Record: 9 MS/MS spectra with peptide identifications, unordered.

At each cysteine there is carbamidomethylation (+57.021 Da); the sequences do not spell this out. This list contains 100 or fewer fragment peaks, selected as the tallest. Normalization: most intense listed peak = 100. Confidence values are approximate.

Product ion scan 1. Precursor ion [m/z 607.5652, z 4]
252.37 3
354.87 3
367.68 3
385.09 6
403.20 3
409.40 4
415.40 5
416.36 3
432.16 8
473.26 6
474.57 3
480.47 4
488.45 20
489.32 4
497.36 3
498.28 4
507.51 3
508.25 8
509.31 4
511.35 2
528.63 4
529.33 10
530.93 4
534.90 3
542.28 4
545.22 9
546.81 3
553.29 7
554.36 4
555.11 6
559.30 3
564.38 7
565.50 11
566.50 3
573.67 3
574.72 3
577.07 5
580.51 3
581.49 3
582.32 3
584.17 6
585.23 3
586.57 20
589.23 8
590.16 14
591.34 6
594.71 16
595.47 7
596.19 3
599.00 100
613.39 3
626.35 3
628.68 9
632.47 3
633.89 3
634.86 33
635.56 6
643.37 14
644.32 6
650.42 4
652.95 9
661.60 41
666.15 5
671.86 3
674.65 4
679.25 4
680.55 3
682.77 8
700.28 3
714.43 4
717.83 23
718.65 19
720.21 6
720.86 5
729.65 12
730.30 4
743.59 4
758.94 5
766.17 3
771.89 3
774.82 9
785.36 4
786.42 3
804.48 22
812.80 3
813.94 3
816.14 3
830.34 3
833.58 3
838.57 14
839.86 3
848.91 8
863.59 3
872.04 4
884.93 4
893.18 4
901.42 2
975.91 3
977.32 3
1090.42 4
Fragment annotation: 529.33 (y4), 634.86 (y17^3), 643.37 (y5), 644.32 (y5 13C), 661.60 (y12^2), 714.43 (y6), 717.83 (y13^2), 729.65 (y19^3), 774.82 (y14^2), 785.36 (y7), 838.57 (y15^2), 848.91 (b15-NH3^2 or b15-H2O^2)
Candidate peptides: {"QLFHPEQLITGK[Label:13C(6)]EDAANNYAR[Label:13C(6)]": "99%"}

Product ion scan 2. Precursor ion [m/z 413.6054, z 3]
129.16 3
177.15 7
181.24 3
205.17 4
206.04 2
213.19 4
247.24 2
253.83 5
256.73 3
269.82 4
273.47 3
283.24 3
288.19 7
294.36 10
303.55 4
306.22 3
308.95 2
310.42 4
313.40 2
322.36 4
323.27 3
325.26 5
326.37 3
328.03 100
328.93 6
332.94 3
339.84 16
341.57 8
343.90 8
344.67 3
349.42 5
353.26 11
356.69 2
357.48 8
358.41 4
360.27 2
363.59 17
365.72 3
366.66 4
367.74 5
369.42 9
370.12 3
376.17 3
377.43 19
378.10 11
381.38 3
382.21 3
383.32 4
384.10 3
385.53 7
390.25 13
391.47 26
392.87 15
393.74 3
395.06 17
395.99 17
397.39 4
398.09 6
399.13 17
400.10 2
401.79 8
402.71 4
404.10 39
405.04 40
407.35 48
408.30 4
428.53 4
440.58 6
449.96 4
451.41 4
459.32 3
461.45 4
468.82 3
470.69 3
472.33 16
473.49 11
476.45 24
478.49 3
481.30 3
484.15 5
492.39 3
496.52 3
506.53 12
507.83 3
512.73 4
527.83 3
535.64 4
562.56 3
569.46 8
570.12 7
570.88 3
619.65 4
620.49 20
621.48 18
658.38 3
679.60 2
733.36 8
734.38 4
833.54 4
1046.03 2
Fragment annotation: 181.24 (y1), 288.19 (b2), 294.36 (y2), 390.25 (y3-NH3), 407.35 (y3), 408.30 (y3 13C), 476.45 (y8^2), 506.53 (y4), 569.46 (y9^2), 619.65 (y5), 620.49 (b5), 733.36 (b6), 734.38 (b6 13C)
Candidate peptides: {"TWK[Label:13C(6)]PTLVILR[Label:13C(6)]": "99%"}

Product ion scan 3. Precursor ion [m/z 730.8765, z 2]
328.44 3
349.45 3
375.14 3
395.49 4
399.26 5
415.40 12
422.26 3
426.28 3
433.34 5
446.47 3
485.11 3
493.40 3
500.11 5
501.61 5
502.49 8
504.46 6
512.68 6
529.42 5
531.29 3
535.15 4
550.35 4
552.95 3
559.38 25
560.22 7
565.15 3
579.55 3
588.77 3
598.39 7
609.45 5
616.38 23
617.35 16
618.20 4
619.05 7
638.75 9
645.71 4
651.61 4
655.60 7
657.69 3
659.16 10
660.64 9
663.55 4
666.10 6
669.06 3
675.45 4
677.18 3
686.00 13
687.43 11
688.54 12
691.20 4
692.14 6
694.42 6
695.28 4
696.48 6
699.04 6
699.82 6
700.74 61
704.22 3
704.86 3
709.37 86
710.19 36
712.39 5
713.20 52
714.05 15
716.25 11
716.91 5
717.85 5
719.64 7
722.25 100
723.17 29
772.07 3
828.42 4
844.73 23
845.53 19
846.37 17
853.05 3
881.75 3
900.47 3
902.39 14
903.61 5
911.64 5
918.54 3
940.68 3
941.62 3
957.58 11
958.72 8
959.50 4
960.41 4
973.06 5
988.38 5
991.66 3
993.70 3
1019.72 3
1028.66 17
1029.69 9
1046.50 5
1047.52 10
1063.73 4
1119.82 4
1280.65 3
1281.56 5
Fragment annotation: 415.40 (y3), 433.34 (b4), 502.49 (y4), 504.46 (b5), 559.38 (y5), 560.22 (y5 13C), 598.39 (y6-H2O), 616.38 (y6), 722.25 (precursor-H2O^2), 845.53 (b8), 902.39 (b9), 941.62 (b10-H2O), 957.58 (y9), 958.72 (y9 13C), 1028.66 (y10), 1029.69 (y10 13C), 1046.50 (b11), 1280.65 (b13)
Candidate peptides: {"GDFIALDLGGSSFR[Label:13C(6)]": "99%"}

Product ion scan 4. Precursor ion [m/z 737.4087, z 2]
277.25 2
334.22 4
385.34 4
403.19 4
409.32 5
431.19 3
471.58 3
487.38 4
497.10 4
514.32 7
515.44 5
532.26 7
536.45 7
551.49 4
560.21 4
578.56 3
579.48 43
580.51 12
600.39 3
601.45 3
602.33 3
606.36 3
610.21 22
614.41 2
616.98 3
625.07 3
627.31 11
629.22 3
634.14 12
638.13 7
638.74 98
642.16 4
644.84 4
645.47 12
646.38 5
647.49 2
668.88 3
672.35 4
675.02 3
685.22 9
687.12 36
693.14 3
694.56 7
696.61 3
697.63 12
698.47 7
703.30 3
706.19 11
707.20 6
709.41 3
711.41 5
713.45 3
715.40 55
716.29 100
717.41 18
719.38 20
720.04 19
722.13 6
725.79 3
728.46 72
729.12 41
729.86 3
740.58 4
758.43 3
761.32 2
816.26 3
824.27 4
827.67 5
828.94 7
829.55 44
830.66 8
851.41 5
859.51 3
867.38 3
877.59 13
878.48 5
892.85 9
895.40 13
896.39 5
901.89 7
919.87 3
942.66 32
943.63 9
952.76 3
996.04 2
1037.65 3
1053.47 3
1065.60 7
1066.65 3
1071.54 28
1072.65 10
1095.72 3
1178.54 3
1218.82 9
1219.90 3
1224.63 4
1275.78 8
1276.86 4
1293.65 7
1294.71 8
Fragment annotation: 385.34 (b4-H2O), 403.19 (b4), 409.32 (y3), 514.32 (b5-H2O), 532.26 (b5), 579.48 (y5), 580.51 (y5 13C), 610.21 (y10^2), 627.31 (b6-H2O), 638.74 (y11^2), 645.47 (b6), 646.38 (b6 13C), 687.12 (y12^2), 716.29 (y6), 717.41 (y6 13C), 728.46 (precursor-H2O^2), 758.43 (b7), 829.55 (y7), 830.66 (y7 13C), 877.59 (b8-H2O), 878.48 (b8-H2O 13C), 895.40 (b8), 896.39 (b8 13C), 942.66 (y8), 943.63 (y8 13C), 1065.60 (b10), 1066.65 (b10 13C), 1071.54 (y9), 1072.65 (y9 13C), 1218.82 (y10), 1219.90 (y10 13C), 1293.65 (b12)
Candidate peptides: {"TPGFEIIHGLLDR[Label:13C(6)]": "99%"}

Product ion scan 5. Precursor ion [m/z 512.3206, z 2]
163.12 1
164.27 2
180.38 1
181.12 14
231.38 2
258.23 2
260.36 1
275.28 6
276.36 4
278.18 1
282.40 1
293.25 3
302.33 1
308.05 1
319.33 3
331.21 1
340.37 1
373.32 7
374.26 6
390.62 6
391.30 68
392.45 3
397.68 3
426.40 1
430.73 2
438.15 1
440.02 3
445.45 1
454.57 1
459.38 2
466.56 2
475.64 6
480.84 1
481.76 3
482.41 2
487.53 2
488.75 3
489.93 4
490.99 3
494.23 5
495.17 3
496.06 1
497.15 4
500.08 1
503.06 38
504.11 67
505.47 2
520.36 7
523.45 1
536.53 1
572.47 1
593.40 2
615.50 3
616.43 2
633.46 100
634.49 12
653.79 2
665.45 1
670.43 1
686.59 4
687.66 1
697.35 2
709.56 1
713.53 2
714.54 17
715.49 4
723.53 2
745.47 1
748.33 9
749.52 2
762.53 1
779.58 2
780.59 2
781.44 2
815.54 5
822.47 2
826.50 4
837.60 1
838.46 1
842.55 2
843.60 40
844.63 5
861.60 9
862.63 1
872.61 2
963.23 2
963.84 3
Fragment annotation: 181.12 (y1), 293.25 (y2-NH3), 373.32 (b3-H2O), 391.30 (b3), 392.45 (b3 13C), 503.06 (precursor-H2O^2), 520.36 (y4), 615.50 (y5-H2O), 633.46 (y5), 634.49 (y5 13C), 686.59 (a6), 714.54 (b6), 715.49 (b6 13C), 748.33 (y6), 749.52 (y6 13C), 815.54 (a7), 826.50 (b7-NH3), 843.60 (b7), 861.60 (y7), 862.63 (y7 13C)
Candidate peptides: {"R[Label:13C(6)]LDLPIER[Label:13C(6)]": "99%"}

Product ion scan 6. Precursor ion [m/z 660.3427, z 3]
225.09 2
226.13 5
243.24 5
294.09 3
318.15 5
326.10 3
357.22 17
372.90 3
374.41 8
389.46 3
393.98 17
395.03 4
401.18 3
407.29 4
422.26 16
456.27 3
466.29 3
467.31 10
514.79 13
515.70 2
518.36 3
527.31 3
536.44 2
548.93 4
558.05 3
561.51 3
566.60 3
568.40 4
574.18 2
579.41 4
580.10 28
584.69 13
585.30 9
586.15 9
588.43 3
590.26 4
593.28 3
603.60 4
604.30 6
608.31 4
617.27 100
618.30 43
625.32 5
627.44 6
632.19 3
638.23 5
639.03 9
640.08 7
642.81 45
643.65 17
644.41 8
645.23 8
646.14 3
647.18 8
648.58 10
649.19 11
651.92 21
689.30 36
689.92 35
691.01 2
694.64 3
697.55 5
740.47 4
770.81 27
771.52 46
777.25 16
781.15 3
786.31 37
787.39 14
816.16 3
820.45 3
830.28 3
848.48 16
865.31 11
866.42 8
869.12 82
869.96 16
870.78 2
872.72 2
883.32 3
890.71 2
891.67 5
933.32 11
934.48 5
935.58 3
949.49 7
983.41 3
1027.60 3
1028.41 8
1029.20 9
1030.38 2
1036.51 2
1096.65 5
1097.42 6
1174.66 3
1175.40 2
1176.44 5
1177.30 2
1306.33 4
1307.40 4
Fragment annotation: 318.15 (y2), 393.98 (y6^2), 422.26 (b4-NH3), 467.31 (y7^2), 514.79 (b9-H2O^2), 585.30 (b5-NH3), 689.30 (y5), 770.81 (y12^2), 786.31 (y6), 787.39 (y6 13C), 820.45 (y13^2), 865.31 (b8-H2O), 869.12 (y14^2), 883.32 (b8), 933.32 (y7), 934.48 (y7 13C)
Candidate peptides: {"QNPVYAPLYFPEELHR[Label:13C(6)]": "99%"}

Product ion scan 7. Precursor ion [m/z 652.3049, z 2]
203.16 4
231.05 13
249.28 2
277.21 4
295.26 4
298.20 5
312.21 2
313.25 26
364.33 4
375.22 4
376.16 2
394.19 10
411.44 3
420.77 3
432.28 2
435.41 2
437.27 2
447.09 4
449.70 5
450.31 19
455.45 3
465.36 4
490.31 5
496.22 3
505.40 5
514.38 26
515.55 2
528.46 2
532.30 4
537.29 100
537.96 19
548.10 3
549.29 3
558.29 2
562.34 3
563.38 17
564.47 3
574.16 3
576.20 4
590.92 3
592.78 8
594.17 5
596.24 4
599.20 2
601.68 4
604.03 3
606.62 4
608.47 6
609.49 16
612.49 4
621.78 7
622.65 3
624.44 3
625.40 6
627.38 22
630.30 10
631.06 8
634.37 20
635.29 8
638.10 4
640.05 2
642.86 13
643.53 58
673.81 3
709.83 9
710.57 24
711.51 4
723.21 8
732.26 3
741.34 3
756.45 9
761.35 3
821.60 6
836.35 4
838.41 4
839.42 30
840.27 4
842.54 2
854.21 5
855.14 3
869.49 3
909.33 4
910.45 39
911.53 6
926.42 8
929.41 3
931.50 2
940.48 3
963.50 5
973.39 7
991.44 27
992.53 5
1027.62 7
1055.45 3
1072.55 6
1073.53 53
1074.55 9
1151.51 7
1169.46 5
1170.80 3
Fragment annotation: 203.16 (a2), 231.05 (b2), 313.25 (y2), 394.19 (b3), 432.28 (y3-H2O), 437.27 (a4), 450.31 (y3), 465.36 (b4), 537.29 (y8^2), 563.38 (y4), 564.47 (y4 13C), 594.17 (b5), 643.53 (precursor-H2O^2), 710.57 (y5), 711.51 (y5 13C), 741.34 (b6), 836.35 (b7-H2O), 839.42 (y6), 840.27 (y6 13C), 910.45 (y7), 911.53 (y7 13C), 963.50 (a8), 973.39 (b8-H2O), 991.44 (b8), 992.53 (b8 13C), 1073.53 (y8), 1074.55 (y8 13C), 1151.51 (b9)
Candidate peptides: {"TEYAEFLHCK[Label:13C(6)]": "99%"}

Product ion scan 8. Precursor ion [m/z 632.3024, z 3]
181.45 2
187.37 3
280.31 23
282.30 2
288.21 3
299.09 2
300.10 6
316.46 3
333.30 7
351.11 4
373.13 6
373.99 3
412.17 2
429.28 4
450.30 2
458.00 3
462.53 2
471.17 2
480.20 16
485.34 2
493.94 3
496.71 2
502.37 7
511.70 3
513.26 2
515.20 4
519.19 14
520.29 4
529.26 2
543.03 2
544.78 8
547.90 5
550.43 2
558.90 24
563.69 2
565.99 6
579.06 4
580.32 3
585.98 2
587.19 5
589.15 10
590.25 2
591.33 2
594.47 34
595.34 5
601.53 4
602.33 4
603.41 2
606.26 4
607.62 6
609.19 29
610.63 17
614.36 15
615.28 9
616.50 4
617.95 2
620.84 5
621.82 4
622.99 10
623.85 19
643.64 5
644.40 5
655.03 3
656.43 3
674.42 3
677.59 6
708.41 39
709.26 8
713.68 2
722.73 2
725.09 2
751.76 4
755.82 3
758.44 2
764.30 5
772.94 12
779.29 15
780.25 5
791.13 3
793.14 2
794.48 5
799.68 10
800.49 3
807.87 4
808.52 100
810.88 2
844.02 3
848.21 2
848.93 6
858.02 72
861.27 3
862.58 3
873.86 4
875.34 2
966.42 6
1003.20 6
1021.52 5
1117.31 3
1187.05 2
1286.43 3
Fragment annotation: 280.31 (y2), 351.11 (y3), 480.20 (y4), 558.90 (b9^2), 594.47 (b10^2), 609.19 (y5), 708.41 (y6 or b12^2), 772.94 (b13^2), 779.29 (y7), 780.25 (y7 13C), 799.68 (b14-H2O^2 or b14-NH3^2), 808.52 (b14^2), 858.02 (b15^2), 1003.20 (b8), 1021.52 (y9), 1286.43 (b11)
Candidate peptides: {"HSMNPFCEIAVEEAVR[Label:13C(6)]": "99%"}

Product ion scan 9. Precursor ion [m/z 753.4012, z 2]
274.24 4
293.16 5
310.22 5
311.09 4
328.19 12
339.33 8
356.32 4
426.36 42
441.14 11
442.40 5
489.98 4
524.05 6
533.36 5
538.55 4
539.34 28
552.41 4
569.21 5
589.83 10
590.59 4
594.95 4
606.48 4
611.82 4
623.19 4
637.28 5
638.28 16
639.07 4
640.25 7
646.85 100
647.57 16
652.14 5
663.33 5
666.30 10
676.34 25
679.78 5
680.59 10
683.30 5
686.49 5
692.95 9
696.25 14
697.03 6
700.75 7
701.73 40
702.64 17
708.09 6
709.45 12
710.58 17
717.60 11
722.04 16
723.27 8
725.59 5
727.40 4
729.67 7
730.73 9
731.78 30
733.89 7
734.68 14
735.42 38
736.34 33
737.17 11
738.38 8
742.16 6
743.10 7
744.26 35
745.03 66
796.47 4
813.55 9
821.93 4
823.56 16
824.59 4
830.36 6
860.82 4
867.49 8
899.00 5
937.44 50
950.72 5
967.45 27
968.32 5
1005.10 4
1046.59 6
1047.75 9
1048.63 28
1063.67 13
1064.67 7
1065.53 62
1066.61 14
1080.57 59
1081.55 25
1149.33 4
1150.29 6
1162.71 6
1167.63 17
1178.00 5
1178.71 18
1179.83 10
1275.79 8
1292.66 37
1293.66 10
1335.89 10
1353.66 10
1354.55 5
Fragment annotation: 310.22 (b3-H2O), 328.19 (b3), 339.33 (y2), 426.36 (y3), 441.14 (b4), 533.36 (y8^2), 539.34 (y4), 552.41 (b5-NH3), 589.83 (y9^2), 646.85 (y10^2), 666.30 (b6-NH3), 676.34 (y5), 683.30 (b6), 744.26 (precursor-H2O^2), 823.56 (y6), 824.59 (y6 13C), 830.36 (b7), 937.44 (y7), 967.45 (b8), 968.32 (b8 13C), 1048.63 (y8-NH3), 1065.53 (y8), 1066.61 (y8 13C), 1080.57 (b9), 1081.55 (b9 13C), 1167.63 (b10), 1178.71 (y9), 1179.83 (y9 13C), 1292.66 (y10), 1293.66 (y10 13C), 1353.66 (b11), 1354.55 (b11 13C)
Candidate peptides: {"NVNIQNFHISWK[Label:13C(6)]": "99%"}

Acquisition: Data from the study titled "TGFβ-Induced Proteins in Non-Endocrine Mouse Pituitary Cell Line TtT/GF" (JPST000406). The sample is from Mus musculus. The peptides result from digestion with trypsin. MS used: LTQ Orbitrap. Fragment tolerance: 0.5 m/z.